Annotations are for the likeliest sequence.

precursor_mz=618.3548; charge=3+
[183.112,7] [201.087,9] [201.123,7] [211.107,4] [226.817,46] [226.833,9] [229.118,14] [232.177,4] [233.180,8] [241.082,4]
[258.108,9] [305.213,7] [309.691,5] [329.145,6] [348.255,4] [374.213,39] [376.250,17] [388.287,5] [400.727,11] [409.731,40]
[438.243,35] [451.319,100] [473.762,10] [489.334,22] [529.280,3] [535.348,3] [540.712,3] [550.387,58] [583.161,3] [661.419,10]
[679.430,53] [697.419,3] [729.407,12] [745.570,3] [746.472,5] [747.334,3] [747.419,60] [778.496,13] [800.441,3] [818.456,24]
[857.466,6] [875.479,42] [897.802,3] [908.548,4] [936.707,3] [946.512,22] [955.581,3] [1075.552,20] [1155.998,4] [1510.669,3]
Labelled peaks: internal-EA = 201.087; internal-EV-CO = 201.123; internal-EV-H2O = 211.107; internal-EV = 229.118; internal-EAG = 258.108; tag ion = 305.213; internal-EAGA = 329.145; a1 = 348.255; b1 = 376.250; y1 = 451.319; b2 = 489.334; y2 = 550.387; y3-H2O = 661.419; y3 = 679.430; b4-H2O = 729.407; b4 = 747.419; y4 = 778.496; b5-H2O = 800.441; b5 = 818.456; b6-H2O = 857.466; b6 = 875.479; b7 = 946.512; b8 = 1075.552
Suggested sequence: (+304.21)-ALEEAGAEVEVK(+304.21)
Probability correct: 99%
Formula: C69[13C]14H139N15[15N]4O27 | Calculated mass: 1852.0439 Da | Explained intensity: 66% | Cleavages seen: 10 of 11 | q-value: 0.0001 | Precursor neutral mass: 1852.043 Da | Stretches of unproven order: none

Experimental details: For digestion, trypsin was used. Run on Orbitrap Fusion Lumos.